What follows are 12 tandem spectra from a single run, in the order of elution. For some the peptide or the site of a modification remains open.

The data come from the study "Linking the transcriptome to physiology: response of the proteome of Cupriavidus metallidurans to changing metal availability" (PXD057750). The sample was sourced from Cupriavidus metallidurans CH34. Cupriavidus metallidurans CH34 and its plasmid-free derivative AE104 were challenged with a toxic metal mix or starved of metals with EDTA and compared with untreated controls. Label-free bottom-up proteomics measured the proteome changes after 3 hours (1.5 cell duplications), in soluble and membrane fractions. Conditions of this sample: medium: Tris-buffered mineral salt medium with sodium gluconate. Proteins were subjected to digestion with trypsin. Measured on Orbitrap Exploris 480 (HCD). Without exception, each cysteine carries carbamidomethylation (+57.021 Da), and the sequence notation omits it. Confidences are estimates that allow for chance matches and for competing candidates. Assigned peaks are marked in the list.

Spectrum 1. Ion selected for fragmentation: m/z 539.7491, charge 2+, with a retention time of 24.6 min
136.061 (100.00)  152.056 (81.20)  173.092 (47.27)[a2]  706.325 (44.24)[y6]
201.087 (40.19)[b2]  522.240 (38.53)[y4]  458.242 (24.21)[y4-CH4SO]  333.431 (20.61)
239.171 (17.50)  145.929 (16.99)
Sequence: AETAPSPMM(+15.99)K (prob. 0.50); or AETAPSPM(+15.99)MK (prob. 0.40)
Neutral mass: 1077.484 Da

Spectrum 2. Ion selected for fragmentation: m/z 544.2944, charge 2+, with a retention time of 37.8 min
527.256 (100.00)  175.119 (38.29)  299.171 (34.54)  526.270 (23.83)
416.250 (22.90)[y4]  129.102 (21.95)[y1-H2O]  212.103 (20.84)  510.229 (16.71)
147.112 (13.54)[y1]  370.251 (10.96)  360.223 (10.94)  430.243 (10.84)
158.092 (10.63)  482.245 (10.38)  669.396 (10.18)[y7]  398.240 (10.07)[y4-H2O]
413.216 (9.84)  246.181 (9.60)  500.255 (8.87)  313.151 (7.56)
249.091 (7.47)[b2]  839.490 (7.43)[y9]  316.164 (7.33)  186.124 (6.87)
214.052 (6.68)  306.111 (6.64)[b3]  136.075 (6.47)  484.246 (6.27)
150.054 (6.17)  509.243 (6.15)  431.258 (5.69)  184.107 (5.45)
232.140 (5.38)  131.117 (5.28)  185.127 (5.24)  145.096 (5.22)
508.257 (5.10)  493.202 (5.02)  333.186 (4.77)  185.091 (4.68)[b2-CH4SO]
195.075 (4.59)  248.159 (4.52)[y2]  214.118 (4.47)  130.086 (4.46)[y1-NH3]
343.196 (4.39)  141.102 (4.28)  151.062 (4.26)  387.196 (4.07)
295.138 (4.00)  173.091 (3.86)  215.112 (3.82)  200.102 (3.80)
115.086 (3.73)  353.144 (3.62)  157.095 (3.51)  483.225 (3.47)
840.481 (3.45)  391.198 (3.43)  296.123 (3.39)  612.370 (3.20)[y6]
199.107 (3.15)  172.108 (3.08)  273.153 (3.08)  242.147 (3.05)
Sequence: TM(+15.99)GIGPVPATK (prob. 0.90)
Calculated mass: 1086.5743 Da
Intensity explained: 19%
Neutral mass: 1086.574 Da
Order not fixed by the main ion series: T1-M2, P6-V7, P8-A9

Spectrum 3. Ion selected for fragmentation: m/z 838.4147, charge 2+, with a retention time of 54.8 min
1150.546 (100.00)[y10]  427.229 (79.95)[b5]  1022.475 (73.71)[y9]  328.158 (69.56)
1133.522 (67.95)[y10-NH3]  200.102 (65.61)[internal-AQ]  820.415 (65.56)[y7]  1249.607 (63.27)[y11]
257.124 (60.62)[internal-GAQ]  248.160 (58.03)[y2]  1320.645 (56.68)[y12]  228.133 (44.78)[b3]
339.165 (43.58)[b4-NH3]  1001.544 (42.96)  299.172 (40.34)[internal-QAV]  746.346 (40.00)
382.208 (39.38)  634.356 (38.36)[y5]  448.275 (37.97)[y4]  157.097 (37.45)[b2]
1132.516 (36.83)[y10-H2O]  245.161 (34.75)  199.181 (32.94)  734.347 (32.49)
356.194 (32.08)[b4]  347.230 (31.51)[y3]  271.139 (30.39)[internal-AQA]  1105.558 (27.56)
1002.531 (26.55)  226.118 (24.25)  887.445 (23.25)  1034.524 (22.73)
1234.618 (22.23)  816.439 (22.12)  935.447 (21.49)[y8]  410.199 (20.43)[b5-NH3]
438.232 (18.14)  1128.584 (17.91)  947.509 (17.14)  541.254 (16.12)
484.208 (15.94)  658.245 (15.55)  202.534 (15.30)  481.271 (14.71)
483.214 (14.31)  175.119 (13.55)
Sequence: VGAQAVQSDGEWTVTK (prob. 0.99)
Calculated mass: 1674.8213 Da
Intensity explained: 64%
Neutral mass: 1674.815 Da
Order not fixed by the main ion series: V1-G2, G10-E11, T15-K16

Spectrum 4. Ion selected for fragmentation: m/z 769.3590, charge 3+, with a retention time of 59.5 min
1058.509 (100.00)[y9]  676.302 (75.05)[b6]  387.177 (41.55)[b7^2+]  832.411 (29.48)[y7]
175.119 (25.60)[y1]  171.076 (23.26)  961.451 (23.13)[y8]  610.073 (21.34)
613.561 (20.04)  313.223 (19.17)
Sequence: KVM(+15.99)DDAPLTCTPETDVNEVR (prob. 0.90)
Calculated mass: 2305.0566 Da
Intensity explained: 78%
Neutral mass: 2305.055 Da
Order not fixed by the main ion series: K1-A6, L8-T11, T14-V19

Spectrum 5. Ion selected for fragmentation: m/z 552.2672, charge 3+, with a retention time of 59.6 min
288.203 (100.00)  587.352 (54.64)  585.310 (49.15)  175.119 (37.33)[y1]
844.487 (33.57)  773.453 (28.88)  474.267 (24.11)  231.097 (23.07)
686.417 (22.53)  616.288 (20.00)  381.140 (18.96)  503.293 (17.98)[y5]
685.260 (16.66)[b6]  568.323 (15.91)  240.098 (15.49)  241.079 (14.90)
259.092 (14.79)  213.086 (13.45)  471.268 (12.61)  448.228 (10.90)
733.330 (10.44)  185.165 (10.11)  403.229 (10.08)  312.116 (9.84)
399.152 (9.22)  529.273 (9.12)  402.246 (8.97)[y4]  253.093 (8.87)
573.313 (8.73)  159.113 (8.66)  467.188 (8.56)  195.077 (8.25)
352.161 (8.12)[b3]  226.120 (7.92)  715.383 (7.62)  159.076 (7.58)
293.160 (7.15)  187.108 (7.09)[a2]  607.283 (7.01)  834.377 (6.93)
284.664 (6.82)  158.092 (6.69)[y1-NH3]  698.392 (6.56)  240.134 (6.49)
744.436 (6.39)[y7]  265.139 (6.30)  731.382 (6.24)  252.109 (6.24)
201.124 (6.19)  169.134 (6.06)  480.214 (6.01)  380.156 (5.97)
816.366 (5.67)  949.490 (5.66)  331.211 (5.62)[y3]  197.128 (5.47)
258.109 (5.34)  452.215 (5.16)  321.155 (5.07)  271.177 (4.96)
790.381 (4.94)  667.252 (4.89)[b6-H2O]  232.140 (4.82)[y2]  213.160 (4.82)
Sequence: VDHSMDPEQLTAVGR (prob. 0.90)
Calculated mass: 1653.7781 Da
Intensity explained: 15%
Neutral mass: 1653.780 Da
Order not fixed by the main ion series: V1-H3, S4-D6, P7-E8, Q9-L10
Probably co-isolated: EQASVIADIR, 2+, precursor 551.30. Ions: 258.109 = b2, 288.203 = y2, 403.229 = y3, 474.267 = y4, 587.352 = y5, 686.417 = y6, 773.453 = y7, 844.487 = y8

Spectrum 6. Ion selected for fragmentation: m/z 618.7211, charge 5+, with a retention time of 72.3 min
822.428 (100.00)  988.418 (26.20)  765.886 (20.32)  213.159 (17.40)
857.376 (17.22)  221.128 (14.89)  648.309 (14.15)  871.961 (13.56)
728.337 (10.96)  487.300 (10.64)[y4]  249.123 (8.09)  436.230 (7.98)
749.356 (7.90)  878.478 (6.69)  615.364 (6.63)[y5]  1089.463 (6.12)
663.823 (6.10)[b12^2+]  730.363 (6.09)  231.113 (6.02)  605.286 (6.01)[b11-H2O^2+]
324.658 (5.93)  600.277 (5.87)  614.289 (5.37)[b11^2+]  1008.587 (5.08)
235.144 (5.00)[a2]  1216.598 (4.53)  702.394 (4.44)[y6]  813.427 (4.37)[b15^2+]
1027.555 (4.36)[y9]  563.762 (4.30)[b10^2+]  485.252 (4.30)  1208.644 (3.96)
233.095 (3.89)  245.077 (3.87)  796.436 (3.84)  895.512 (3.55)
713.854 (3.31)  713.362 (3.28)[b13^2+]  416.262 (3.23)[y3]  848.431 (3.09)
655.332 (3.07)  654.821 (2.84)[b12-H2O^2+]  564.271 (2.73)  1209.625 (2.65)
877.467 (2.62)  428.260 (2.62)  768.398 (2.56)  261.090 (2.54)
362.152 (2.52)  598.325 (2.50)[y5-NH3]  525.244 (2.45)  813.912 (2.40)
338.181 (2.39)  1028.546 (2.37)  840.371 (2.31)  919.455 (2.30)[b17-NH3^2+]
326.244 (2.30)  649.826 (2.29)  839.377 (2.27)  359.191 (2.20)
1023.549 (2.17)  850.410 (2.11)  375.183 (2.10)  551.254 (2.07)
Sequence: YVDGRPHSVDTVVLSTQHAPDISQAQIR (prob. 0.90)
Calculated mass: 3088.5690 Da
Intensity explained: 16%
Neutral mass: 3088.569 Da
Order not fixed by the main ion series: Y1-D10, L14-S15, T16-A19, P20-I22, Q26-R28
Probably co-isolated: FTMEQDFYR, 2+, precursor 618.77. Ions: 249.123 = b2, 338.181 = y2, 485.252 = y3, 600.277 = y4, 728.337 = y5, 857.376 = y6, 988.418 = y7, 1089.463 = y8

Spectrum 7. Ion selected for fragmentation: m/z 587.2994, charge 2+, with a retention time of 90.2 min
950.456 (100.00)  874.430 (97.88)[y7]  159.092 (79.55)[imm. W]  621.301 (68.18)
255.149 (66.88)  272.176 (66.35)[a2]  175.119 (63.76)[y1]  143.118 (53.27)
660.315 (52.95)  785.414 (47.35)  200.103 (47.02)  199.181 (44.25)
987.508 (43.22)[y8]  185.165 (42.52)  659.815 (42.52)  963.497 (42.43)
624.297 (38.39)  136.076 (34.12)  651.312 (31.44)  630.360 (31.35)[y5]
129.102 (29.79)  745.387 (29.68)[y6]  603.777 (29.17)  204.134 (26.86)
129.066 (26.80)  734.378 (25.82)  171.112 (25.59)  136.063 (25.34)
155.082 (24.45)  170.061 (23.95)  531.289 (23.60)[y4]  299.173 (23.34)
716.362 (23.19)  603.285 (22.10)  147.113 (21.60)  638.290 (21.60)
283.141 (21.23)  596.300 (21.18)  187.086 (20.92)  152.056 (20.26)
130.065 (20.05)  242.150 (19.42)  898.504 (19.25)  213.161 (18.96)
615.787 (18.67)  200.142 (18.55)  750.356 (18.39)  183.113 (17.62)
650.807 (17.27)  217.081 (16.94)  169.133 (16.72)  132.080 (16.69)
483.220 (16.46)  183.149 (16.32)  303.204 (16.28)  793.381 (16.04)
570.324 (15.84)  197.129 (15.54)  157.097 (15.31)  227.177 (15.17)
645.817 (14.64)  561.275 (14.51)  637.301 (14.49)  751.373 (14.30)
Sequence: WLEDVLNER (prob. 0.99)
Calculated mass: 1172.5826 Da
Intensity explained: 22%
Neutral mass: 1172.584 Da
Order not fixed by the main ion series: L6-E8

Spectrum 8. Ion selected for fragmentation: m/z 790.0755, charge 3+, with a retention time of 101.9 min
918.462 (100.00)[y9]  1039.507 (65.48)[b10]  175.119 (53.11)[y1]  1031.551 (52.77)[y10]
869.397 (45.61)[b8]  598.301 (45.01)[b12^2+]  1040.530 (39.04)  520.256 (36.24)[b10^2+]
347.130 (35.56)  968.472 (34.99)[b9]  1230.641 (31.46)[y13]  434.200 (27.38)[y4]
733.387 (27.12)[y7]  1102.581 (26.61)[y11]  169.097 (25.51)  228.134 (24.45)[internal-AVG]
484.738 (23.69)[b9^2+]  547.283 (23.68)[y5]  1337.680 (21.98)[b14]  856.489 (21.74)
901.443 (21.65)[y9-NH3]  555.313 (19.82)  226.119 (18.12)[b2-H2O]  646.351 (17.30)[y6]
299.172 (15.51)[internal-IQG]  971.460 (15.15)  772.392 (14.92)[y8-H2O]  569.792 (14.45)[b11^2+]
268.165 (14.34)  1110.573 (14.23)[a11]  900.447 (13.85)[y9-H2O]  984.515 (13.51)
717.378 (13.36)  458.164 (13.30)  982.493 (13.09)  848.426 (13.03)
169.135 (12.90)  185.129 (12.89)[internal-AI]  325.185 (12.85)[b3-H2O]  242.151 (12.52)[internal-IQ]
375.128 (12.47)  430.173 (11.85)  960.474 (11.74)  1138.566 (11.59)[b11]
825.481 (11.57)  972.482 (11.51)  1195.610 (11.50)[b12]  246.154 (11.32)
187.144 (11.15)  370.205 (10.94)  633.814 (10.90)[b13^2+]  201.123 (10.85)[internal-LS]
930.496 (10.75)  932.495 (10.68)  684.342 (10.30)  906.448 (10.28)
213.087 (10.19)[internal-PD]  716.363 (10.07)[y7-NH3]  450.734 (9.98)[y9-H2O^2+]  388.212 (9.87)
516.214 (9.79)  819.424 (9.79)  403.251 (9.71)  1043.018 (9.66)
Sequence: KDVNPDEAVAVGAAIQGSVLSGDR (prob. 0.99)
Calculated mass: 2367.2030 Da
Intensity explained: 67%
Neutral mass: 2367.205 Da
Order not fixed by the main ion series: K1-A8, Q16-G17, S21-D23

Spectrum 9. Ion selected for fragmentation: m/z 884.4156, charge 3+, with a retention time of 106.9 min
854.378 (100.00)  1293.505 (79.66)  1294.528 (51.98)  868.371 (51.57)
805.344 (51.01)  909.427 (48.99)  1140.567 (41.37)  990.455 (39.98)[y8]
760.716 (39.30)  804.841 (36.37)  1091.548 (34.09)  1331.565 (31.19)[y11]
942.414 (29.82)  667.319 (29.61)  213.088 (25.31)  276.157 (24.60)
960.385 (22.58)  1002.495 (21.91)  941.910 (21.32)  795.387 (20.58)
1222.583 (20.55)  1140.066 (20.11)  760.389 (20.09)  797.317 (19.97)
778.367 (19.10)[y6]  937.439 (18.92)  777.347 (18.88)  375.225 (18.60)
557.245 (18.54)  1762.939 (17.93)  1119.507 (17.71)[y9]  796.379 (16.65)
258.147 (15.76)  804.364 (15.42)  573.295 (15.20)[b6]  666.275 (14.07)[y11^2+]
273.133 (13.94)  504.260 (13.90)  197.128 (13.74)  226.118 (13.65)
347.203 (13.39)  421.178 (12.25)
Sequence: GAIPYAYTANLGQPDEPDYDDIPR (prob. 0.60); or anything else (prob. 0.40)
Neutral mass: 2650.225 Da

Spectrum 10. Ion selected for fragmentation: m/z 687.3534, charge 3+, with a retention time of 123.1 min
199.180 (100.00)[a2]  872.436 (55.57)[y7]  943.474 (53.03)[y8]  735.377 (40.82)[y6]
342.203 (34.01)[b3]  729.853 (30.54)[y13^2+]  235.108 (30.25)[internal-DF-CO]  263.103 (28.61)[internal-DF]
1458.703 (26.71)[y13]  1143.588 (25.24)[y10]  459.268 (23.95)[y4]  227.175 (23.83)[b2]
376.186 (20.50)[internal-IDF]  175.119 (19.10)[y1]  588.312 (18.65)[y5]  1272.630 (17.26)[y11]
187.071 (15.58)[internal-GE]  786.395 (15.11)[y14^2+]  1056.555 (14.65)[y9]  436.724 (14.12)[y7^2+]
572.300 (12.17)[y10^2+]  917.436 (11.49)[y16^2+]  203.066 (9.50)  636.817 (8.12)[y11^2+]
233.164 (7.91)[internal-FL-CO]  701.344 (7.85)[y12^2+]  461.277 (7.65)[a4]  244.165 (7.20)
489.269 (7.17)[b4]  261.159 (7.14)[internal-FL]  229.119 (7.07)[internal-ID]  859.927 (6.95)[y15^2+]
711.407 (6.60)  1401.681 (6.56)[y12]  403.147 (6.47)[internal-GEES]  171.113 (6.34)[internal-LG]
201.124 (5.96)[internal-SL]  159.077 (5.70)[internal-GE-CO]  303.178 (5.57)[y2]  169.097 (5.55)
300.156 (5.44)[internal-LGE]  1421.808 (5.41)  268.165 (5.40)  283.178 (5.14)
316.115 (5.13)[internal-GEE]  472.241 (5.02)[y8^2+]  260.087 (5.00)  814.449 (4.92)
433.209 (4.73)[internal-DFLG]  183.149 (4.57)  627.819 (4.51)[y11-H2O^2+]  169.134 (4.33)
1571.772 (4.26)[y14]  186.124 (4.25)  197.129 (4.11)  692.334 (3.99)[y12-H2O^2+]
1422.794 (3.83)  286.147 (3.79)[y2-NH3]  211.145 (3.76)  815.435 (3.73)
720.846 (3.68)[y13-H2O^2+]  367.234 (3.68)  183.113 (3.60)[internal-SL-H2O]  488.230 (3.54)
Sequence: LIDFLGEESLAHFEGVQR (prob. 0.99)
Calculated mass: 2059.0375 Da
Intensity explained: 90%
Neutral mass: 2059.038 Da
Order not fixed by the main ion series: G15-V16

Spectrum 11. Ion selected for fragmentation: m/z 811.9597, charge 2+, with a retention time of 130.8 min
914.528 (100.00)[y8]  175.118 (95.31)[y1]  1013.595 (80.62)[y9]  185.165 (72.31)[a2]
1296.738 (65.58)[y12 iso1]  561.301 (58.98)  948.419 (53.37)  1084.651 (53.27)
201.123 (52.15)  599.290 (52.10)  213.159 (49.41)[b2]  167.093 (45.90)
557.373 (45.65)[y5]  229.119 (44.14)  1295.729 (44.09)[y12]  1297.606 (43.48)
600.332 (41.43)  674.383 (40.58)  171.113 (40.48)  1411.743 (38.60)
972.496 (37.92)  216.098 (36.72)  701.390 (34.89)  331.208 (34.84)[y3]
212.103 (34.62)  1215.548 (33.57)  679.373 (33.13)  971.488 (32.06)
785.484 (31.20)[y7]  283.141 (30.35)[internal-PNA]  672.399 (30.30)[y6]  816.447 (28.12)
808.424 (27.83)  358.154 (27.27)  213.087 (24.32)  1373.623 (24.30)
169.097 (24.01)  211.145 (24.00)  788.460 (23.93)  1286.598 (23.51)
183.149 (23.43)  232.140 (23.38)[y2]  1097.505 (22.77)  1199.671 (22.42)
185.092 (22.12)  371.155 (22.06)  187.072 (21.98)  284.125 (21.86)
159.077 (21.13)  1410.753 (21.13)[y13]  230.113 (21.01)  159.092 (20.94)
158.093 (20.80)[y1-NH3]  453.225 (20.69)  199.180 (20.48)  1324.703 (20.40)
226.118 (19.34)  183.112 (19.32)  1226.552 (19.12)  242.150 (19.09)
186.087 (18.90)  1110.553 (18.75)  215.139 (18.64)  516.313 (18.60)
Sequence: IVDPNAVELDLLVGR (prob. 0.99)
Calculated mass: 1621.9039 Da
Intensity explained: 34%
Neutral mass: 1621.905 Da
Order not fixed by the main ion series: I1-V2, P4-A6

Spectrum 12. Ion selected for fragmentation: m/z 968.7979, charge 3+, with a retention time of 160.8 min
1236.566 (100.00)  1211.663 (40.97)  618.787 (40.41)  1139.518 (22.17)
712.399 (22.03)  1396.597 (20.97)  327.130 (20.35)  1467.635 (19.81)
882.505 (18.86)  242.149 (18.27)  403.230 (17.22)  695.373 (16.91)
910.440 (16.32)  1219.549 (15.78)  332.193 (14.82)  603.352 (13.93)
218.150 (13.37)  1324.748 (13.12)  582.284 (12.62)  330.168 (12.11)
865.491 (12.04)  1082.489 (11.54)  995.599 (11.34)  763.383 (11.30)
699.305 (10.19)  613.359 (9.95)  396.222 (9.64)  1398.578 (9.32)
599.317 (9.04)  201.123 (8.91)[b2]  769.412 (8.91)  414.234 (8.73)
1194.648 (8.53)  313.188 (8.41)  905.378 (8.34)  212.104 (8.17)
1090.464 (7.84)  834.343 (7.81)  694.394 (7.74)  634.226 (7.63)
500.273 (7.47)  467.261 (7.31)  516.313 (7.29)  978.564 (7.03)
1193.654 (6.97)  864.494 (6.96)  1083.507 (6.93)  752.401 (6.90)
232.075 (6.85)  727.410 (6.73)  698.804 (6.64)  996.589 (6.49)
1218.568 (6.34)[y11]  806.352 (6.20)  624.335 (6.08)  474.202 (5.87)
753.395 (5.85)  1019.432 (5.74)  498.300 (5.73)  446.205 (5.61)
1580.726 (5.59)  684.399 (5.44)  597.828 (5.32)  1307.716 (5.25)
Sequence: SLDLDQVVADAQAAFAAANDNATLENEK (prob. 0.60); or RFGSKVQTYSPYAYDGATAM(+15.99)MTAMIK (prob. 0.05); or anything else (prob. 0.35)
Neutral mass: 2903.372 Da